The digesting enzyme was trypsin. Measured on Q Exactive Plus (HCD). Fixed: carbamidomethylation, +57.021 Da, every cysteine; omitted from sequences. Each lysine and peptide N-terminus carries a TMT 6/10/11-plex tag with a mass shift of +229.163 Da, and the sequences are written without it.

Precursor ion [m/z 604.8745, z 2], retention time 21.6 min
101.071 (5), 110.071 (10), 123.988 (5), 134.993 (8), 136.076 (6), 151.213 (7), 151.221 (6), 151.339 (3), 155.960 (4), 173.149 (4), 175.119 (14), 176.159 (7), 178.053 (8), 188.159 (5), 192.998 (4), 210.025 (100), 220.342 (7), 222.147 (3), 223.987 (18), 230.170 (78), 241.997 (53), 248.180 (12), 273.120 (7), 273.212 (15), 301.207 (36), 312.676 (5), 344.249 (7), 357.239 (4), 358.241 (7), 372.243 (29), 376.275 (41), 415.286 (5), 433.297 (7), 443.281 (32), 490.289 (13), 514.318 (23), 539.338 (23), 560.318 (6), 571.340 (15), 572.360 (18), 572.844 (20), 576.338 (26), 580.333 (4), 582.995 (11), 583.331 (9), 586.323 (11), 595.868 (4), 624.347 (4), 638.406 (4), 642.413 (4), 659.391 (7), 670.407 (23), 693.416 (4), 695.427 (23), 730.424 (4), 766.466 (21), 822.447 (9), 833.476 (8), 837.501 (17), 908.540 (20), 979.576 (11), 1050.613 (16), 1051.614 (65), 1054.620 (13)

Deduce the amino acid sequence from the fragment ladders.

Precursor at m/z 604.8745 and 2+, hence neutral mass 1207.734 Da.

From the C-terminus, the y series, with water plus one proton (19.018) as its origin:
y1 376.275: +357.257 = K(+229.16)
y2 539.338: +163.063 = Y
y3 638.406: +99.068 = V
y4 695.427: +57.021 = G
y5 766.466: +71.039 = A
y6 837.501: +71.035 = A
y7 908.540: +71.039 = A
From the last y ion up to MH+: 300.20 = A with the terminal +229.16

Stepping through the b ions from the N-terminus, beginning from a proton (1.007):
b1 301.207: +300.200 = A with the terminal +229.16
b2 372.243: +71.036 = A
b3 443.281: +71.038 = A
b4 514.318: +71.037 = A
b5 571.340: +57.022 = G
b6 670.407: +99.067 = V
b7 833.476: +163.069 = Y
Step from the last b ion to MH+ less water: 357.26 = K(+229.16)

Answer: the peptide is AAAAGVYK, with calculated mass 1207.733 Da.

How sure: 0.99
Ions assigned: {"136.076": "imm(Y)", "230.170": "tag ion", "273.212": "a1", "301.207": "b1", "344.249": "a2", "372.243": "b2", "376.275": "y1", "415.286": "a3", "443.281": "b3", "514.318": "b4", "539.338": "y2", "571.340": "b5", "595.868": "precursor-H2O 2+", "638.406": "y3", "642.413": "a6", "670.407": "b6", "695.427": "y4", "766.466": "y5", "833.476": "b7", "837.501": "y6", "908.540": "y7"}